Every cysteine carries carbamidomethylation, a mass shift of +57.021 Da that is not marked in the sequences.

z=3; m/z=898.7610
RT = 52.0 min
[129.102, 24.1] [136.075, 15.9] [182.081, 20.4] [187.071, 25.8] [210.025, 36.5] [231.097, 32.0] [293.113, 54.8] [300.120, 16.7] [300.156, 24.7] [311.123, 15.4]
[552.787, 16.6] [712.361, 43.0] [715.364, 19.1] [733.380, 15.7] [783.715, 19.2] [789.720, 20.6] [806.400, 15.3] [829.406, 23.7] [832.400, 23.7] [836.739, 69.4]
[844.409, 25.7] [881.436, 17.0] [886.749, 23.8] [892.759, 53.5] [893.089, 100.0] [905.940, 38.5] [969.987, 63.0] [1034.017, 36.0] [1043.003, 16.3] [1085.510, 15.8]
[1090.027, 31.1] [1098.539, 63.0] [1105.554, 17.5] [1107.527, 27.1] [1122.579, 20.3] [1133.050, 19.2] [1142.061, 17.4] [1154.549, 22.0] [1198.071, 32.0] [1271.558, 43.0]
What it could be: {"ADLSEAANRNNDALRQAKQESTEY": "99%"}
PTMs: none
Precursor mass error: -1.1 ppm
Cleavages seen: 13 of 23
Protein: Vimentin (VIM, P08670)
Protein positions: 296-319
Taxon: Homo sapiens
Labelled peaks:
m/z 136.075: immonium Y
m/z 182.081: y1
m/z 187.071: b2
m/z 231.097: internal-TE
m/z 293.113: y2-18
m/z 300.156: b3
m/z 311.123: y2
m/z 712.361: y12^2
m/z 806.400: b15^2
m/z 836.739: y22^3
m/z 892.759: prec-18^3
m/z 893.089: prec-17^3
m/z 905.940: b17^2
m/z 969.987: b18^2
m/z 1034.017: b19^2
m/z 1090.027: y19^2
m/z 1098.539: b20^2
m/z 1133.050: b21-18^2
m/z 1142.061: b21^2
m/z 1154.549: y20^2
m/z 1198.071: y21^2
m/z 1271.558: b12

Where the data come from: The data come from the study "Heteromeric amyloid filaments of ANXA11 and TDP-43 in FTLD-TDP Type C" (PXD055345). The biological source of the sample is Homo sapiens. Conditions of this sample: material: prefrontal cortex, sarkosyl-insoluble filament extract; clinical group: FTLD-TDP type C; extract: sarkosyl-insoluble, chymotrypsin digest; fraction: 2. Proteolysis: chymotrypsin. Fragmentation: HCD; instrument: Q Exactive Plus.